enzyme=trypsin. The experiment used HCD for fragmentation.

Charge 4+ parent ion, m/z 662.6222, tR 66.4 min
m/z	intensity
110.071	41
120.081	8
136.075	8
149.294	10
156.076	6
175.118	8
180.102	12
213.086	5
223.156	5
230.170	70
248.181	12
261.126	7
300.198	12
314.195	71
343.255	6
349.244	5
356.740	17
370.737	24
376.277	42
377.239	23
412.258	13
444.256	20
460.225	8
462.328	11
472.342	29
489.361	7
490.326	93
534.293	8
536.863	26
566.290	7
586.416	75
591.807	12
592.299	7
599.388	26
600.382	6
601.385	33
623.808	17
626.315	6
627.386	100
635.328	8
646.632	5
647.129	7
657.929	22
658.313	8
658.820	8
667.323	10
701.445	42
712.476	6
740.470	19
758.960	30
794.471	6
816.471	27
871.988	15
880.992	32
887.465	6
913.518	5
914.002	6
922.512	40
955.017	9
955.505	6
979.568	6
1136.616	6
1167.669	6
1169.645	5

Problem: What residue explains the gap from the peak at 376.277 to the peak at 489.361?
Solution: The distance between the peaks is 113.084, which fits the residue mass of leucine or isoleucine (L/I), 113.084.

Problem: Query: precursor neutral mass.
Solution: 2646.460 Da, the result of (m/z minus 1.00728) times 4.

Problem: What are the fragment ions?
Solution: y1 376.277 | y2 489.361 | y3 586.416 | y4^2 472.342 | y5^2 536.863 | y6^2 601.385 | y7^2 657.929 | y8^2 701.445 | y9^2 758.960 | y10^2 816.471 | y11^2 880.992 | b1 377.239 | b2 490.326 | b3 627.386 | b3^2 314.195 | b4 740.470 | b4^2 370.737 | b5^2 444.256 | b7^2 566.290 | b8^2 623.808 | b9^2 667.323 | b15^2 1136.616 | y11-18^2 871.988 | b9-18^2 658.313 | a1 349.244 | a2 462.328 | a3 599.388 | a4 712.476 | int(IM[Oxidation]) 261.126 | imm H 110.071 | imm F 120.081 | intact tag 230.170 | b9-18^2+i 658.820

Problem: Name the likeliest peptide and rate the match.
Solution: [TMT6plex]-FLHIM[Oxidation]EDDSIEEK[TMT6plex]PLK[TMT6plex] (very high)